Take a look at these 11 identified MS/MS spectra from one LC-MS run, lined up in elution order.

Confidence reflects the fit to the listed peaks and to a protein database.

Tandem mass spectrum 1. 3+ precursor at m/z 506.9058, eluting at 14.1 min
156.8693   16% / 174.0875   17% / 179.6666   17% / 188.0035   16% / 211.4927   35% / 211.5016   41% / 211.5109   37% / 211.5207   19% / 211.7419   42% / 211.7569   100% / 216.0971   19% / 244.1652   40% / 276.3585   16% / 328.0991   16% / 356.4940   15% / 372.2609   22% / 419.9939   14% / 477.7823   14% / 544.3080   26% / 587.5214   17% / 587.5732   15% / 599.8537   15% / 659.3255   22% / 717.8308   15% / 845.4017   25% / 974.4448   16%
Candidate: NSSQKEGEDGDKPK (prob. 90%)
Elemental formula: C60H99N19O27; Share of listed intensity explained: 23%; Source protein: Nucleolar protein 14 (Nop14, Q8R3N1); Species: Mus musculus; Observed mass: 1517.696 Da
Peak identities: a2 174.0875; y2 244.1652; y3 372.2609; y5 544.3080; y8 845.4017; y9 974.4448

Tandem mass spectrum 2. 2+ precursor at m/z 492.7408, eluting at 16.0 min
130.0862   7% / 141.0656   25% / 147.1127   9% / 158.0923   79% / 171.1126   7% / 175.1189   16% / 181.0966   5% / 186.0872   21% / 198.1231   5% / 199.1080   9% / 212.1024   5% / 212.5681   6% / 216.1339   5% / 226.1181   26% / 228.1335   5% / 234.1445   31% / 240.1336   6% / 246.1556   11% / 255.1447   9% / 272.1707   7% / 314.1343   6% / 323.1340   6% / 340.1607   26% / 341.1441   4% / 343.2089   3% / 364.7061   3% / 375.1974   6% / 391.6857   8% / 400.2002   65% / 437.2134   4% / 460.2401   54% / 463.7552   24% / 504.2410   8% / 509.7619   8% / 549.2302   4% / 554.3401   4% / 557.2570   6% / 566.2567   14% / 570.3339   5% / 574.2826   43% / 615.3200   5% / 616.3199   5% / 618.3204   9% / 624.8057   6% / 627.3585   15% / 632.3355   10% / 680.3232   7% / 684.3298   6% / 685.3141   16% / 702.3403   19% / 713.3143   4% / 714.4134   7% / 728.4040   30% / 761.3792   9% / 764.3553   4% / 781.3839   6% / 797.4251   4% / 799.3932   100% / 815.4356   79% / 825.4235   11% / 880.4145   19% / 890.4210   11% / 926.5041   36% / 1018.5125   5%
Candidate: NAPQNPESK (prob. 99%)
Elemental formula: C40H65N13O16; Share of listed intensity explained: 57%; Observed mass: 983.467 Da
Peak identities: y1-NH3 130.0862; y1 147.1127; a2 158.0923; b2 186.0872; int PQ-CO 198.1231; int NP 212.1024; y2-H2O 216.1339; int PQ 226.1181; y2 234.1445; a3 255.1447; int PES 314.1343; int NPE-H2O 323.1340; int PQN 340.1607; int NPE 341.1441; y7-NH3^2 391.6857; y7^2 400.2002; int PQNP 437.2134; y4 460.2401; y5-NH3 557.2570; int PQNPE 566.2567; y5 574.2826; y6-H2O 684.3298; y6-NH3 685.3141; y6 702.3403; y7-H2O 781.3839; y7 799.3932

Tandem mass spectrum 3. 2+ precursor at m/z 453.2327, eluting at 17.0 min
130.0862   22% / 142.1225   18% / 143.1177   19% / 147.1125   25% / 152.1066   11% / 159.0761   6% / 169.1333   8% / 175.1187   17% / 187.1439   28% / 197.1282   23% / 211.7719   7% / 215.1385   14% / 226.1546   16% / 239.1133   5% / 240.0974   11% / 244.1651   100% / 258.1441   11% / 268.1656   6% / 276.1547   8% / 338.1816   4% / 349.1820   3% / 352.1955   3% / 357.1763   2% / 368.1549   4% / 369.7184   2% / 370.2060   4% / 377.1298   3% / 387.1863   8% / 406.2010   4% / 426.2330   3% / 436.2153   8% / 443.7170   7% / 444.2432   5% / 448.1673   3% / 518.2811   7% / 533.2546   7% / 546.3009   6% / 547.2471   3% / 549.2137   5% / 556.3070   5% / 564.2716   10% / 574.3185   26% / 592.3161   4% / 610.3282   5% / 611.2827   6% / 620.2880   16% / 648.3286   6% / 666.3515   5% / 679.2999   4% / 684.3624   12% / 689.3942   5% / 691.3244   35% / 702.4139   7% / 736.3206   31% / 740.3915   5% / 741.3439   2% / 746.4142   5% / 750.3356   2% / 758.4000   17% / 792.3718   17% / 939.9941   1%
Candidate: LTASSSDPK (prob. 99%)
Elemental formula: C37H64N10O16; Share of listed intensity explained: 48%; Source protein: Putative Polycomb group protein ASXL2 (Asxl2, Q8BZ32); Species: Mus musculus; Observed mass: 904.451 Da
Peak identities: y1-NH3 130.0862; y1 147.1125; int AS 159.0761; a2 187.1439; b2-H2O 197.1282; b2 215.1385; y2-H2O 226.1546; y2 244.1651; b3-H2O 268.1656; int SSSD 377.1298; y5 533.2546; y6 620.2880; y7 691.3244; b8-H2O 741.3439; y8 792.3718

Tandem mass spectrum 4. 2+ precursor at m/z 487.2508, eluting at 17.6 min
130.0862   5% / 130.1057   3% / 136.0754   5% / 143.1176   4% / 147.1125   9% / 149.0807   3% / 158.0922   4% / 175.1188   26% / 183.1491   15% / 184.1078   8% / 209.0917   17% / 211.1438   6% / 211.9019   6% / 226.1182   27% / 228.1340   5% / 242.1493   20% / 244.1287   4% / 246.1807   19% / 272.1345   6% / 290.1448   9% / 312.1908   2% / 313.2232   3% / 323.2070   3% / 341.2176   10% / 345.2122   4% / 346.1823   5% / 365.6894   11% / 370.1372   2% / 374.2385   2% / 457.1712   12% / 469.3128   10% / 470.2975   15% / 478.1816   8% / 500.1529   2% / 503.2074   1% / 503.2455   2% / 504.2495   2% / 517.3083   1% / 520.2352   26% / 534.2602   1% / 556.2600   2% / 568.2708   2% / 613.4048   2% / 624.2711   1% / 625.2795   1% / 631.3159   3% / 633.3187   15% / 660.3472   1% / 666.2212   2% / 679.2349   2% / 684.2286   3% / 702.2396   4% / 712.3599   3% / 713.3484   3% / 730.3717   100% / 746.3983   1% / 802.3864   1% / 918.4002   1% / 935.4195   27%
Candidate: DKPITEDR (prob. 99%)
Elemental formula: C40H68N12O16; Share of listed intensity explained: 52%; Source protein: Proliferation marker protein Ki-67 (Mki67, E9PVX6); Species: Mus musculus; Observed mass: 972.487 Da
Peak identities: y1-NH3 158.0922; y1 175.1188; int PI-CO 183.1491; int PI 211.1438; b2-H2O 226.1182; b2 244.1287; y2-H2O 272.1345; y2 290.1448; int PIT 312.1908; y6^2 365.6894; y4-NH3 503.2074; y4 520.2352; int PITED 556.2600; y5 633.3187; y6-H2O 712.3599; y6-NH3 713.3484; y6 730.3717

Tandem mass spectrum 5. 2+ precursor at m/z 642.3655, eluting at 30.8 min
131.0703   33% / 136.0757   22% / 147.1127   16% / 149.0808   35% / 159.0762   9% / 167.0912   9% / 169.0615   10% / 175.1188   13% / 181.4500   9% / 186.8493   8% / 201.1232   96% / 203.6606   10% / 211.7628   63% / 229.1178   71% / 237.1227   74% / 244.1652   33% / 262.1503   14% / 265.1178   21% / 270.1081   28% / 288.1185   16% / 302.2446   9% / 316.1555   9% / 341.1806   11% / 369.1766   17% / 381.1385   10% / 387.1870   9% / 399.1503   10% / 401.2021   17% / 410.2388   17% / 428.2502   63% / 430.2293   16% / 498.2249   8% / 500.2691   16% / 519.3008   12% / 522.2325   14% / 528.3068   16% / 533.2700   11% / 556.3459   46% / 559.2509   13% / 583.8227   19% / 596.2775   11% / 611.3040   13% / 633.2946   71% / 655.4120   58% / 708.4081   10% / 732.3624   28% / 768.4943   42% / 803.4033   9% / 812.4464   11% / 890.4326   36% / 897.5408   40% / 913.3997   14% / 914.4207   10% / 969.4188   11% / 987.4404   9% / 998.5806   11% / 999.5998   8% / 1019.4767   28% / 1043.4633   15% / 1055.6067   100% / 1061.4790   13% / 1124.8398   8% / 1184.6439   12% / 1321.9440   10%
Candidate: VEGTEIVKPSPK (prob. 99%)
Elemental formula: C57H98N14O19; Share of listed intensity explained: 50%; Source protein: E3 ubiquitin-protein ligase RBBP6 (Rbbp6, P97868); Species: Mus musculus; Observed mass: 1282.716 Da
Peak identities: y1 147.1127; int GT 159.0762; a2 201.1232; b2 229.1178; y2 244.1652; int EGT-H2O 270.1081; int EGT 288.1185; b4-H2O 369.1766; b4 387.1870; int GTEI 401.2021; y4-H2O 410.2388; y4 428.2502; y10-H2O^2 519.3008; y10^2 528.3068; y5 556.3459; y11-H2O^2 583.8227; b6-H2O 611.3040; y6 655.4120; y7 768.4943; y8 897.5408; y9 998.5806; y10 1055.6067; y11 1184.6439

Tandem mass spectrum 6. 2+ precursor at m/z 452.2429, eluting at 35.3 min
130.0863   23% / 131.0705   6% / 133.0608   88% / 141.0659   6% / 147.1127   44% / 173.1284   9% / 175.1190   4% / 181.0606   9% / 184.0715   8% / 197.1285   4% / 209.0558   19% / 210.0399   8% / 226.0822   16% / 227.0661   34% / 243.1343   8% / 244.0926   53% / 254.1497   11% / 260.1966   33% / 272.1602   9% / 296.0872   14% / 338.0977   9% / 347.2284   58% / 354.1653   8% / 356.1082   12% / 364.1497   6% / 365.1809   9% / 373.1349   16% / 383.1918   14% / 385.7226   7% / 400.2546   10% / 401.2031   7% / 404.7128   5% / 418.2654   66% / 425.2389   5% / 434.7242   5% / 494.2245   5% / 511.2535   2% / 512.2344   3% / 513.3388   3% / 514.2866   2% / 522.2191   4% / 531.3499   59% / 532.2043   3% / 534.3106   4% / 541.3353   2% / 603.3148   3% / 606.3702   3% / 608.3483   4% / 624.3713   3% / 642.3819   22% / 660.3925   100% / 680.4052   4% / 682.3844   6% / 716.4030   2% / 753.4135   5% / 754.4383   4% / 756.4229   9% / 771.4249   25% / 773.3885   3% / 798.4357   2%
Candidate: DQELASLK (prob. 99%)
Elemental formula: C38H66N10O15; Share of listed intensity explained: 67%; Source protein: Nuclear mitotic apparatus protein 1 (Numa1, E9Q7G0); Species: Mus musculus; Observed mass: 902.471 Da
Peak identities: y1-NH3 130.0863; y1 147.1127; b2-H2O 226.0822; b2-NH3 227.0661; int EL 243.1343; b2 244.0926; int LAS-H2O 254.1497; y2 260.1966; int LAS 272.1602; y3 347.2284; b3-NH3 356.1082; b3 373.1349; y7-H2O^2 385.7226; y4-H2O 400.2546; int ELAS 401.2031; y4 418.2654; y5-H2O 513.3388; y5 531.3499; y6-H2O 642.3819; y6 660.3925; y7-NH3 771.4249

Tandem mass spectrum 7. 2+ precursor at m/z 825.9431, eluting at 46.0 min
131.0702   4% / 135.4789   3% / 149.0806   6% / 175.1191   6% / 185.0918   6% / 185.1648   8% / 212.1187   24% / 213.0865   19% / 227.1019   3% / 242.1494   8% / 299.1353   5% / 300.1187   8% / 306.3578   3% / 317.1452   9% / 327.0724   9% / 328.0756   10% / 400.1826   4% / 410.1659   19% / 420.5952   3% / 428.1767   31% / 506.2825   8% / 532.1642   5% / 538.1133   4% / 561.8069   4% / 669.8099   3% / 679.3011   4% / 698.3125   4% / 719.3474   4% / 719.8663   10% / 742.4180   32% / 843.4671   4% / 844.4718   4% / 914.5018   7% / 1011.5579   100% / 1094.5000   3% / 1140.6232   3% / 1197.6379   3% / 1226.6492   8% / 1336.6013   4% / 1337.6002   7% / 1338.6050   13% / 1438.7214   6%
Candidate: LVPDSQPATPAVSNVR (prob. 90%)
Elemental formula: C71H119N21O24; Share of listed intensity explained: 60%; Source protein: Structural maintenance of chromosomes flexible hinge domain-containing protein 1 (Smchd1, Q6P5D8); Species: Mus musculus; Observed mass: 1649.872 Da
Peak identities: y1 175.1191; int PD-CO 185.0918; a2 185.1648; int PD 213.0865; int PDS 300.1187; int PDSQ 428.1767; y10^2 506.2825; y14^2 719.8663; y7 742.4180; y8 843.4671; y8+i 844.4718; y9 914.5018; y10 1011.5579; y12 1226.6492; y14 1438.7214

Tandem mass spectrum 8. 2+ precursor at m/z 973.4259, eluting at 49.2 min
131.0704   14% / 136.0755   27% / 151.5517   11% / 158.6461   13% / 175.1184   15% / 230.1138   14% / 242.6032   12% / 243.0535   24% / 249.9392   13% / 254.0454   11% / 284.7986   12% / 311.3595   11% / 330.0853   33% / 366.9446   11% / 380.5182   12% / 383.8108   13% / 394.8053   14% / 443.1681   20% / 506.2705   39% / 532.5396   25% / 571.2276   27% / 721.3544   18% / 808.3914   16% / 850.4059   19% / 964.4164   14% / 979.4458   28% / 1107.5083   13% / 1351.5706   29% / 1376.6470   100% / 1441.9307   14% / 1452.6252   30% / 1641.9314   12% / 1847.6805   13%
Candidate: QTYTTDEQEETNPFSR (prob. 99%)
Elemental formula: C81H120N22O34; Share of listed intensity explained: 36%; Source protein: Shugoshin 2A (Sgo2a, Q7TSY8); Species: Mus musculus; Observed mass: 1944.837 Da
Peak identities: Imm-Y 136.0755; y1 175.1184; b2 230.1138; y4 506.2705; y6 721.3544; y7 850.4059; precursor-H2O^2 964.4164; y8 979.4458; y9 1107.5083; y11 1351.5706; y12 1452.6252

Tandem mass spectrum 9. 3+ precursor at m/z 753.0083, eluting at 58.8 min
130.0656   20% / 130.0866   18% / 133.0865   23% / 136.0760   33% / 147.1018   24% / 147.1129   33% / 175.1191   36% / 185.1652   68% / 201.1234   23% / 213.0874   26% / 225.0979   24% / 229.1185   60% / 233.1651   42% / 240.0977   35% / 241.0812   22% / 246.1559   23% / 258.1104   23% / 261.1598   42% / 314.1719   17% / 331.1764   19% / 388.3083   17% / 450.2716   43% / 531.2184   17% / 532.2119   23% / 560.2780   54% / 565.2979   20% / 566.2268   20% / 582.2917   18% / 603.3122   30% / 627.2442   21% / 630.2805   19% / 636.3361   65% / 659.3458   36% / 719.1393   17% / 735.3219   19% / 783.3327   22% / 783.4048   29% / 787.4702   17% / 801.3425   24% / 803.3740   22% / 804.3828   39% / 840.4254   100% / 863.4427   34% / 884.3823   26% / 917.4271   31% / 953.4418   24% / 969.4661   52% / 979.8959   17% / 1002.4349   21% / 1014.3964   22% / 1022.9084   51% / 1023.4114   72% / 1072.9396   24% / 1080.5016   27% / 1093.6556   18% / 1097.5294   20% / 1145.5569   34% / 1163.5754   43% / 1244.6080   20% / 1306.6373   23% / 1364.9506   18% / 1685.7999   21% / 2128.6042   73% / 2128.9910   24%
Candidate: GGGSGGGTGGGVTEEQEGFADGFVK (prob. 90%)
Elemental formula: C94H141N27O38; Share of listed intensity explained: 26%; Source protein: Transcription factor JunB (Junb, P09450); Species: Mus musculus; Observed mass: 2256.003 Da
Peak identities: y1-NH3 130.0866; y1 147.1129; y4 450.2716; b8 531.2184; y5 565.2979; b10-H2O 627.2442; y6 636.3361; b12-H2O 783.3327; y7 783.4048; b12 801.3425; y8 840.4254; b13-H2O 884.3823; y9 969.4661; y10-NH3 1080.5016; y10 1097.5294

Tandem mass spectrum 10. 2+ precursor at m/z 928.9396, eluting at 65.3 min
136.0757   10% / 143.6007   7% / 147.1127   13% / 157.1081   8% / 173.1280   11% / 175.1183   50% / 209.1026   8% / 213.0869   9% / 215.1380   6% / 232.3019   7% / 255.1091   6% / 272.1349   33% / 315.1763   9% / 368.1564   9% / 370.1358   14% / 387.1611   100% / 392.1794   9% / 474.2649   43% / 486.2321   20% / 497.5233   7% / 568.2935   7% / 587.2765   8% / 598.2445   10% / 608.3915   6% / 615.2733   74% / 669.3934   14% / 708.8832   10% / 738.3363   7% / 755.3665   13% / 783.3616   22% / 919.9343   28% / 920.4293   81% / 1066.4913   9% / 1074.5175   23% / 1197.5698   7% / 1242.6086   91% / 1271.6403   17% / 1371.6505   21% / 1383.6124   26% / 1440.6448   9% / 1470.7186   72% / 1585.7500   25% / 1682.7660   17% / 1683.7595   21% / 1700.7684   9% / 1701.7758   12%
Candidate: RDDVEPAPWTSEGIER (prob. 99%)
Elemental formula: C79H121N23O29; Share of listed intensity explained: 83%; Source protein: E3 ubiquitin-protein ligase UHRF2 (Uhrf2, Q7TMI3); Species: Mus musculus; Observed mass: 1855.865 Da
Peak identities: y1-H2O 157.1081; y1 175.1183; b2-NH3 255.1091; b2 272.1349; b3-NH3 370.1358; b3 387.1611; y4 474.2649; b4 486.2321; a5 587.2765; b5-NH3 598.2445; b5 615.2733; a7 755.3665; b7 783.3616; precursor-H2O^2 919.9343; precursor-NH3^2 920.4293; b9 1066.4913; y9 1074.5175; y11 1242.6086; y12 1371.6505; b12 1383.6124; b13 1440.6448; y13 1470.7186; y14 1585.7500; b15 1682.7660; y15-NH3 1683.7595; y15 1700.7684; y15+i 1701.7758

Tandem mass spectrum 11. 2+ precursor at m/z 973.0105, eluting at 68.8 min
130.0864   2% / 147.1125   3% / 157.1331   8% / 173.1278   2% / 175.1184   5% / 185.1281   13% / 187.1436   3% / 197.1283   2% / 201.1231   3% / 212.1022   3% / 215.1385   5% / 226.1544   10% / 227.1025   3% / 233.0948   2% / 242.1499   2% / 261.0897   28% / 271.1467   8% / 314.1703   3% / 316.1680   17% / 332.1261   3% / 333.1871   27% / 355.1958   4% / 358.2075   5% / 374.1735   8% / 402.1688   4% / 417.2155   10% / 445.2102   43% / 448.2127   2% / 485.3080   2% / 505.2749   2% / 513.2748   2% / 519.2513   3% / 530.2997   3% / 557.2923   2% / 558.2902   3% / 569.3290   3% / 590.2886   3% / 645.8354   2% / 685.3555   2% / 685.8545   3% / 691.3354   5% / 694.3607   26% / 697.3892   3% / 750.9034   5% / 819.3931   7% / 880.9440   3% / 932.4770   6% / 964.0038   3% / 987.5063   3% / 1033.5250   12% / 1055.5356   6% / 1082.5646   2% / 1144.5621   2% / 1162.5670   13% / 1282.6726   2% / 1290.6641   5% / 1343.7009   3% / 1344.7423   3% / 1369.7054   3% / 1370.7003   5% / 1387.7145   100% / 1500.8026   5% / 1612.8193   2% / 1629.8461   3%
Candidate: AIMEIPKETLQTAADGTR (prob. 99%)
Elemental formula: C82H141N23O29S; Share of listed intensity explained: 87%; Source protein: Proliferation marker protein Ki-67 (Mki67, E9PVX6); Species: Mus musculus; Observed mass: 1944.006 Da
Peak identities: a2 157.1331; y1 175.1184; b2 185.1281; int TL-CO 187.1436; int TL-H2O 197.1283; int TL 215.1385; int PK 226.1544; int ME-CO 233.0948; int LQ 242.1499; int ME 261.0897; b3 316.1680; y3 333.1871; int PKE 355.1958; int IME 374.1735; a4 417.2155; b4 445.2102; y4 448.2127; y5 519.2513; a5 530.2997; b5 558.2902; int PKETL 569.3290; y6 590.2886; y12^2 645.8354; y13-H2O^2 685.3555; y13-NH3^2 685.8545; y7 691.3354; y13^2 694.3607; int PKETLQ 697.3892; y14^2 750.9034; y8 819.3931; y16^2 880.9440; y9 932.4770; precursor-H2O^2 964.0038; y10 1033.5250; y11-H2O 1144.5621; y11 1162.5670; y12 1290.6641; y13-H2O 1369.7054; y13-NH3 1370.7003; y13 1387.7145; y14 1500.8026; b15 1612.8193; y15 1629.8461

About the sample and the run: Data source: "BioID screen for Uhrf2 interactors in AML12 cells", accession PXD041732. Sample organism: Mus musculus. Conditions of this sample: strain: AML12; material: hepatocyte cell line cells; genotype: doxycycline-inducible Uhrf2-BioID; treatment: doxycycline + MG-132; dose: doxycycline 10 ug/ml, MG-132 5 uM; medium: DMEM, 10% FBS, 1% penicillin/streptomycin, 50 uM biotin; extract: streptavidin pull-down of biotinylated proteins. The digest was prepared with trypsin. Measurements were performed with Q Exactive HF as the instrument.